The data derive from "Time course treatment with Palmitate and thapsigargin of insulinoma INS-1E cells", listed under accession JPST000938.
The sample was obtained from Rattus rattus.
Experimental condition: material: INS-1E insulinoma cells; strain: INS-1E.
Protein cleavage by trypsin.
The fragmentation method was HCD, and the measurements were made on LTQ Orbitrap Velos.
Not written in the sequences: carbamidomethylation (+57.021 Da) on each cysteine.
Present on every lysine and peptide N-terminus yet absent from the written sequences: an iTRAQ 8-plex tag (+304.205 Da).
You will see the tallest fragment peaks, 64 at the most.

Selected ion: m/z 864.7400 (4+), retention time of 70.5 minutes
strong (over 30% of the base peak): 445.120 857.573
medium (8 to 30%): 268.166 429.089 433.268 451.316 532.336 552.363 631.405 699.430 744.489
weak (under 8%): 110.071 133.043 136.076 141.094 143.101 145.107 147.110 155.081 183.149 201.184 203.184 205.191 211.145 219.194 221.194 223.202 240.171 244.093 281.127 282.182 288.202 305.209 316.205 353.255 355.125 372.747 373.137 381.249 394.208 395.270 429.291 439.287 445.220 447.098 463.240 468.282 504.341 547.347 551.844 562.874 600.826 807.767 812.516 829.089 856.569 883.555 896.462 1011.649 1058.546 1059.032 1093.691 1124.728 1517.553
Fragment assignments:
  857.573 b5
  744.489 b4
  631.405 b3
  699.430 y3
  532.336 b2
  268.166 internal-IPG
  451.316 y1
  552.363 y2
  433.268 b1
  1093.691 y7
  883.555 y5
  1011.649 b7
  812.516 y4
  282.182 internal-PLA
  155.081 internal-PG
  183.149 internal-IP-28
  211.145 internal-IP
  1124.728 b8
  136.076 imm. Y
  381.249 internal-LIPG
  305.209 tag ion
  468.282 internal-PGLIS
  244.093 internal-DQ
  355.125 internal-EDQ-18
  373.137 internal-EDQ
  547.347 y7^2
  504.341 a2
Suggested sequence: QVVLIPGLISGLEEDQYGM(ox)PLAIFTK, 0.99
Modified residues: oxidation on M19
Calculated monoisotopic mass: 3454.9247 Da
Measured neutral mass: 3454.931 Da
Residues whose order the peaks leave open: P6-G7, I9-M19, P20-L21